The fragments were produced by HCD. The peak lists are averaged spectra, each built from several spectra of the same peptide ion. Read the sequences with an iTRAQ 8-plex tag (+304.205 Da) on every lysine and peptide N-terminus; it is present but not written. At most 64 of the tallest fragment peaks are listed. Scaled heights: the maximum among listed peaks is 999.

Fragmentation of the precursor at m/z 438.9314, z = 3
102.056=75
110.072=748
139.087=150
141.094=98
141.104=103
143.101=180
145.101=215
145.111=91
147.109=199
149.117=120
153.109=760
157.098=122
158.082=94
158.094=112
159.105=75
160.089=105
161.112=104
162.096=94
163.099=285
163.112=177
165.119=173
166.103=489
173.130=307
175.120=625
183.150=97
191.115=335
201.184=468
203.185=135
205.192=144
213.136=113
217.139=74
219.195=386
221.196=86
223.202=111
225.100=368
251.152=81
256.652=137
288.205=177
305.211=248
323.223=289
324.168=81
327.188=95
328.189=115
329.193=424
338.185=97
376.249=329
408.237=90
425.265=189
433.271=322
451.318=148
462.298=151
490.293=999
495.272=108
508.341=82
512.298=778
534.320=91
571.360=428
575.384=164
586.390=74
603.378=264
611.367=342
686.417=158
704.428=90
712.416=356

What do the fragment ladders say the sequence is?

Since the precursor at m/z 438.9314 has charge 3+, its neutral mass is 1313.772 Da.

Here is the y series, read from the C-terminus and starting from water plus a proton (19.018):
y1 175.120: +156.102 = R
y2 288.205: +113.085 = L/I
y3 425.265: +137.060 = H
y4 512.298: +87.033 = S
y5 611.367: +99.069 = V
y6 712.416: +101.049 = T
The last y ion falls 602.36 short of MH+, which corresponds to a gap (residues unknown)

Reading from the N-terminal end, the b series starts at a proton (1.007):
b1 376.249: +375.242 = A with the terminal +304.21
b2 433.271: +57.022 = G
b3 490.293: +57.022 = G
b4 603.378: +113.085 = L/I
b5 704.428: +101.050 = T

The sequence assigned to this spectrum is AGGLTVSHLR, and its computed mass is 1313.772 Da. The ladders do not distinguish L from I.

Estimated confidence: firm, 99%
Matched peaks: 175.120: y1 +R, 288.205: y2 +L, 425.265: y3 +H, 213.136: y3++, 512.298: y4 +S, 256.652: y4++, 611.367: y5 +V, 712.416: y6 +T, 376.249: b1 +A, 433.271: b2 +G, 490.293: b3 +G, 603.378: b4 +L, 704.428: b5 +T, 158.094: y1-NH3, 408.237: y3-NH3, 495.272: y4-NH3, 686.417: b5-H2O, 462.298: a3, 575.384: a4, 225.100: internal SH, 251.152: internal HL, 324.168: internal VSH, 338.185: internal SHL, 110.072: imm(H), 305.211: intact tag